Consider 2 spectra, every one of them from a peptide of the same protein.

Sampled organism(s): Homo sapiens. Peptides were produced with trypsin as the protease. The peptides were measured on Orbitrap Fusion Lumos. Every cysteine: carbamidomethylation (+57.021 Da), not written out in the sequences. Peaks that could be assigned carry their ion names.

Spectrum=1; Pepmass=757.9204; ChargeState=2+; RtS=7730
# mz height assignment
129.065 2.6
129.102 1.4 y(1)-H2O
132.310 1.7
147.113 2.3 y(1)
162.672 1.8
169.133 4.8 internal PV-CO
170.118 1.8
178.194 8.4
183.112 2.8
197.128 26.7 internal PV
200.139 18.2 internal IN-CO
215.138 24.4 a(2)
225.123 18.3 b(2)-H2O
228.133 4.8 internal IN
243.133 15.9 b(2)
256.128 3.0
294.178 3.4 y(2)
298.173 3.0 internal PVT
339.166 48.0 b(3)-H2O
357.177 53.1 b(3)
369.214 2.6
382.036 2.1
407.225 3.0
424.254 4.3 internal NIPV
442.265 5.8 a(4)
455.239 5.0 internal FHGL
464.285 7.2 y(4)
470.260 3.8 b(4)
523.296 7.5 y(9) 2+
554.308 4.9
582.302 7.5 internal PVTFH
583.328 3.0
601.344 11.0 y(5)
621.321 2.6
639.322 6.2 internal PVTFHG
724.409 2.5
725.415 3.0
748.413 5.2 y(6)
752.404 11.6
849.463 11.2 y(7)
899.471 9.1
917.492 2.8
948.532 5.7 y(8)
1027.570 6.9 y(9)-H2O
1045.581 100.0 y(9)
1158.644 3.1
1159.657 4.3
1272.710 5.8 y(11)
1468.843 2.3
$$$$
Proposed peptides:
  EINIPVTFHGLFK	99%

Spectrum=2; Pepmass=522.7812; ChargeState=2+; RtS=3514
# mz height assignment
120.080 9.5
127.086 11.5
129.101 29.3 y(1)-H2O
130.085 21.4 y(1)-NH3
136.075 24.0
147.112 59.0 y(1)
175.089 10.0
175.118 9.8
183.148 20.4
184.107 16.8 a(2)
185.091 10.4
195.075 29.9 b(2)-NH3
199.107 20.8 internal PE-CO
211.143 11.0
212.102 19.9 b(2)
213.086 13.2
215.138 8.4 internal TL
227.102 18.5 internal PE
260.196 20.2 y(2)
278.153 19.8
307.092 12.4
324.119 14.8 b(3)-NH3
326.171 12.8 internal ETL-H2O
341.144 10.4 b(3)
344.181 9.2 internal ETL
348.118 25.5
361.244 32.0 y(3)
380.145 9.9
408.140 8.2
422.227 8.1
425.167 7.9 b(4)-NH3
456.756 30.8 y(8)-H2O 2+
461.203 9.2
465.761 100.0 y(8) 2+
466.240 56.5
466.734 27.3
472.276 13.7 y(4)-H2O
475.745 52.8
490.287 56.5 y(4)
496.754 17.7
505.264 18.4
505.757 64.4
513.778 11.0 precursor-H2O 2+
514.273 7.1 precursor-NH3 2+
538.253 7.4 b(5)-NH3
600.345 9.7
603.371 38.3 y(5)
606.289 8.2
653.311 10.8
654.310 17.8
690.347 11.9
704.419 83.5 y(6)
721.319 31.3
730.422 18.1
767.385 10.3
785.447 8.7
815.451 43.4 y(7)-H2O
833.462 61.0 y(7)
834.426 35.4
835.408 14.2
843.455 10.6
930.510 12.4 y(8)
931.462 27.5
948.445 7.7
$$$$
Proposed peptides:
  NPETLETIK	99%

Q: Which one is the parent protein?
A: Retinoid isomerohydrolase (RPE65, Q16518).

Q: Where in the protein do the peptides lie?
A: NPETLETIK (156-164), EINIPVTFHGLFK (519-531).

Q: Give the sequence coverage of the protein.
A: Coverage: 22 of 533 residues, 4%.